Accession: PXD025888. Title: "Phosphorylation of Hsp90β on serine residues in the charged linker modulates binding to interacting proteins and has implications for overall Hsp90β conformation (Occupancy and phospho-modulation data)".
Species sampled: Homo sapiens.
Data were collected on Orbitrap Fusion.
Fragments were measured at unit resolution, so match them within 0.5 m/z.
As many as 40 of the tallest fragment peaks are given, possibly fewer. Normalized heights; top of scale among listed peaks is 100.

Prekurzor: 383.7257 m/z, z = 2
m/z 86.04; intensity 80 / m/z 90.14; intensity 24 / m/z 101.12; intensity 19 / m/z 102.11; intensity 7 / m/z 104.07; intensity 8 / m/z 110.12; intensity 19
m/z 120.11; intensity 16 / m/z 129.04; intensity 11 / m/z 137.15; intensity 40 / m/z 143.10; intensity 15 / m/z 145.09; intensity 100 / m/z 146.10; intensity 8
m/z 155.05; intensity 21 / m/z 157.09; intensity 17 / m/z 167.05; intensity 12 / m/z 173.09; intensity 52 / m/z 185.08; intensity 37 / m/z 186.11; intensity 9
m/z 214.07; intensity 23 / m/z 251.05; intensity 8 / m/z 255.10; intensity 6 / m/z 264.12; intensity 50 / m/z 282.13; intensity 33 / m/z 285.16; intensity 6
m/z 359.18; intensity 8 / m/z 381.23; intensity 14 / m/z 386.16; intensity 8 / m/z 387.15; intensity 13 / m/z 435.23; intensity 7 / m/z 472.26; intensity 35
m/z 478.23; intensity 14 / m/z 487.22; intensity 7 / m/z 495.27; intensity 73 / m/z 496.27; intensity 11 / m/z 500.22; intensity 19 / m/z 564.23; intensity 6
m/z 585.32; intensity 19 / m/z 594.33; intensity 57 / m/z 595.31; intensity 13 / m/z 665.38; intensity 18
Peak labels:
185.08	y1 +R[Label:13C(6)15N(4)]
282.13	y2 +P
381.23	y3 +V
495.27	y4 +N
594.33	y5 +V
665.38	y6 +A
173.09	b2 +TA
386.16	b4 +VN
167.05	y1-H2O
264.12	y2-H2O
478.23	y4-NH3
155.05	b2-H2O
255.10	b3-NH3
564.23	b6-H2O
145.09	a2
496.27	y4 isotope
595.31	y5 isotope
Suggested sequence: TAVNVPR[Label:13C(6)15N(4)]
ID confidence: 0.99
Explained intensity: 56% | From protein: PDZ and LIM domain protein 5 (PDLIM5, Q96HC4) | Position in protein: 199-205 | Species: Homo sapiens | Precursor neutral mass: 765.437 Da | Order not shown by the fragments: none